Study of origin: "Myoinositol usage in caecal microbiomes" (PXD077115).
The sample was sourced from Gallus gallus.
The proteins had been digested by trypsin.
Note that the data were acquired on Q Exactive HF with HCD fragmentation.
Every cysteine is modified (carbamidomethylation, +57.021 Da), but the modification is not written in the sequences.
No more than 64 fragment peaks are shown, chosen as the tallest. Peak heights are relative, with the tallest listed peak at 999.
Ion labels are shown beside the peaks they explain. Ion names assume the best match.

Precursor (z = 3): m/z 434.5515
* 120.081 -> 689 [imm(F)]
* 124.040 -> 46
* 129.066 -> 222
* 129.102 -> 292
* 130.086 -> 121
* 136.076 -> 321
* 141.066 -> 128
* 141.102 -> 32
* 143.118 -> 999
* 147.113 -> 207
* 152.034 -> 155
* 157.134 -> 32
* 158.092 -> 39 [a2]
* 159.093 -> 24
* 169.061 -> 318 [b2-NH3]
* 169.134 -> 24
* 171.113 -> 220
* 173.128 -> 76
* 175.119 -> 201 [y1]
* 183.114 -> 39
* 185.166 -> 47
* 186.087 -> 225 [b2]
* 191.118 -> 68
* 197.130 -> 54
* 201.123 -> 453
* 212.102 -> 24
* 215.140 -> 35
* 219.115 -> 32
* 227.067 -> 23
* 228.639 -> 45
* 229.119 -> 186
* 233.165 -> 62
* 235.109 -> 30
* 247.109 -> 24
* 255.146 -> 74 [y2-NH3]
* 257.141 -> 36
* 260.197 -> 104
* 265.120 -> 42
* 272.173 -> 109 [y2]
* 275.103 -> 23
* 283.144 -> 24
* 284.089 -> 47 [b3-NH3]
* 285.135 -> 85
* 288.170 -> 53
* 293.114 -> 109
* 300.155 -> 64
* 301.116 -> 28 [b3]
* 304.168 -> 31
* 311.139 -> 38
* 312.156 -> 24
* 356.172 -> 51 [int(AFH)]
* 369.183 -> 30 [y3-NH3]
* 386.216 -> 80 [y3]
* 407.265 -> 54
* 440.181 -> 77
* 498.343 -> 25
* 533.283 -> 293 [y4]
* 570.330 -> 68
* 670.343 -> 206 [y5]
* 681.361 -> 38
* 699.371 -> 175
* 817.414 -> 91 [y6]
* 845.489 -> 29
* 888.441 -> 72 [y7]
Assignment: GQDIAFHFNPR
Probability correct: 99%
PTMs: none
Elemental formula: C59H84N18O16
Monoisotopic mass: 1300.6313 Da
Error: +1.1 ppm
Matched intensity: 33%
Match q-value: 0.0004
Observed mass: 1300.633 Da
Order not fixed by the main ion series: G1-Q2
Probable co-eluting peptide: AVEYFIK (2+, m/z 435.24): y1 147.11, b2 171.11, y2 260.20, b3 300.16, y3 407.27, y4 570.33, y5 699.37